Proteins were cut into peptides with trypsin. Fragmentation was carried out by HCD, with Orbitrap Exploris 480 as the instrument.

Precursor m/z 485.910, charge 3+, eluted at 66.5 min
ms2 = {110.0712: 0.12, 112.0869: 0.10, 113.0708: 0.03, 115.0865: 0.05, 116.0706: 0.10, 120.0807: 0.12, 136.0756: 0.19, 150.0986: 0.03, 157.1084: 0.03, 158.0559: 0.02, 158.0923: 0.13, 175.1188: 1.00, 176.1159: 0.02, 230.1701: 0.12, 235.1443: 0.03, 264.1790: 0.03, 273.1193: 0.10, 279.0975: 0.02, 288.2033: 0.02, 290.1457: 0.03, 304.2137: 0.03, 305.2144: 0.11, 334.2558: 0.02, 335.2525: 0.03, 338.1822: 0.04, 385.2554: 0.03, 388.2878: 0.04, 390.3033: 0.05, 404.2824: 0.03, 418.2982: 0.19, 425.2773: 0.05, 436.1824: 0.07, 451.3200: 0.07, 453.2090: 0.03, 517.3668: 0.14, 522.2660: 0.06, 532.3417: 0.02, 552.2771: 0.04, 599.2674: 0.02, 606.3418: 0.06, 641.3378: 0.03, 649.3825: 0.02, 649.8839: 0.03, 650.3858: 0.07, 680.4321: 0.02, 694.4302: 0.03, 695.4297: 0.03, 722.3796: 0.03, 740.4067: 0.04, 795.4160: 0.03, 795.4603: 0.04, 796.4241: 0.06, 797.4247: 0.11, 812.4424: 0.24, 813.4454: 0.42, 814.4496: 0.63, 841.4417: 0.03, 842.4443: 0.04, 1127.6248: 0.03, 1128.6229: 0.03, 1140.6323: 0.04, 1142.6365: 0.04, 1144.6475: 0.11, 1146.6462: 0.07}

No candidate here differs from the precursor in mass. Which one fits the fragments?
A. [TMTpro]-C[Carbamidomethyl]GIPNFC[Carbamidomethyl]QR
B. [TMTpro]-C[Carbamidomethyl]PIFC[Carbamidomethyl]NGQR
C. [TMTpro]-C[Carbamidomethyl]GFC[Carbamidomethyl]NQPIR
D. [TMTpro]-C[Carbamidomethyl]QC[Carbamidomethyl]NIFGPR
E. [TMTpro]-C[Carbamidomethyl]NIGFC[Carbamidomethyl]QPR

C
Per candidate, the matched b and y ions number 2 for A, 1 for B, 4 for C, 1 for D and 1 for E.

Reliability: 90%
Peaks accounted for:
* 175.1188 = y1
* 288.2033 = y2
* 385.2554 = y3
* 522.2660 = b2
* 157.1084 = y1-H2O
* 158.0923 = y1-NH3
* 641.3378 = a3
* 112.0869 = immonium R-NH3
* 120.0807 = immonium F
* 305.2144 = cleaved tag